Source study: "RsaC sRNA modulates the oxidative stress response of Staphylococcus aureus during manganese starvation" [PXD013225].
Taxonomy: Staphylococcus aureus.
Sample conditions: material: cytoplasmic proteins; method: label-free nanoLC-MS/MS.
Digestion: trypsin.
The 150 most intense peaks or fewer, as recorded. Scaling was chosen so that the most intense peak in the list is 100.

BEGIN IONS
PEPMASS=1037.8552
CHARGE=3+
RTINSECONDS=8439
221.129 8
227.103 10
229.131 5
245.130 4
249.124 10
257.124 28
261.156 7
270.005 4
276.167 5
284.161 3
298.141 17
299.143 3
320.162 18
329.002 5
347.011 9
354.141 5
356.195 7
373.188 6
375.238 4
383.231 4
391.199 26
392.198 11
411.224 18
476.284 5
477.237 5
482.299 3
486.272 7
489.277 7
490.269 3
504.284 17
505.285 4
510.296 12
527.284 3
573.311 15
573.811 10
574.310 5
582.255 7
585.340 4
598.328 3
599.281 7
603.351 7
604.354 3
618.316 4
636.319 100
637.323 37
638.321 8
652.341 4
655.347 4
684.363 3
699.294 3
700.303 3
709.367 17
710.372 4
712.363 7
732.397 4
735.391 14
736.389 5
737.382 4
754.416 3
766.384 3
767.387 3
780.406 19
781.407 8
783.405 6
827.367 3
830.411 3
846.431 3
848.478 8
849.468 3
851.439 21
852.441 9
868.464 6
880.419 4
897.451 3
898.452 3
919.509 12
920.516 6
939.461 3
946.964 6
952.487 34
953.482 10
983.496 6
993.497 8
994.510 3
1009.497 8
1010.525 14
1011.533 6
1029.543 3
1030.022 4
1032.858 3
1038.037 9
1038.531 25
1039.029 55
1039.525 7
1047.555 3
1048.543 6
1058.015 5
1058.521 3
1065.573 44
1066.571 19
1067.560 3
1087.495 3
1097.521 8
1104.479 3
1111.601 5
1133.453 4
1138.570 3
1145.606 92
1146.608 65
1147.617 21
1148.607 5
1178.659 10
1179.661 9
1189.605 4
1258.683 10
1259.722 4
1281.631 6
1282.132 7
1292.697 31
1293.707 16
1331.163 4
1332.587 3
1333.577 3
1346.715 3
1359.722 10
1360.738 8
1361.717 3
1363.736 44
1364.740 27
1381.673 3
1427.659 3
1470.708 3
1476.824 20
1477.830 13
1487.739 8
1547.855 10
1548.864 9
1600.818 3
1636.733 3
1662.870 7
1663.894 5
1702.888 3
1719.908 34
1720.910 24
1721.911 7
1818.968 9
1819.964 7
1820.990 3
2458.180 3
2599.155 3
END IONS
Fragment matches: a2+ 221.129, b2+ 249.124, y3+ 261.156, int PEA 298.141, int PEA isotope 299.143, b3+ 320.162, b4-H2O+ 373.188, b4+ 391.199, int IPEA 411.224, a5+ 476.284, b5-H2O+ 486.272, b5+ 504.284, b5+ isotope 505.285, int PEALV 510.296, y11++ 573.311, y11++ isotope 573.811, y11++ 2nd isotope 574.310, b6-H2O+ 585.340, b6+ 603.351, b6+ isotope 604.354, y6+ 636.319, y6+ isotope 637.323, y6+ 2nd isotope 638.321, b7+ 732.397, y7+ 735.391, y7+ isotope 736.389, b8+ 846.431, y8+ 848.478, y9+ 919.509, y9+ isotope 920.516, b9+ 1009.497, y10+ 1048.543, y11+ 1145.606, y11+ isotope 1146.608, y11+ 2nd isotope 1147.617, y12+ 1258.683, y13+ 1359.722, b15-NH3+ 1636.733
Hits:
* TFAAIVENYQNEDGTVTIPEALVPFMGGK	0.99
Mods: none
Molecular formula: C140H215N33O45S
Monoisotopic mass: 3110.5271 Da
Matched intensity: 39%
Protein match: Serine--tRNA ligase (serS, P61083)
Protein positions: 392-420
Organism: Staphylococcus aureus
Measured neutral mass: 3110.544 Da
Residues the ladder does not order: T1-F2, Q10-V16, P24-M26, G27-K29
Looks chimeric with: NAAVGDALANILTAAGYNVTR/2 at m/z 1038.05, with b3+ 257.124, y2+ 276.167, b4+ 356.195, y3+ 375.238, y4+ 489.277, b7+ 599.281, y5+ 652.341, y6+ 709.367, b8+ 712.363, y7+ 780.406, b9+ 783.405, y8+ 851.439, b10+ 897.451, y9+ 952.487, b11+ 1010.525, y10+ 1065.573, y11+ 1178.659, y12+ 1292.697, y13+ 1363.736, y14+ 1476.824, y15+ 1547.855, y17+ 1719.908, y18+ 1818.968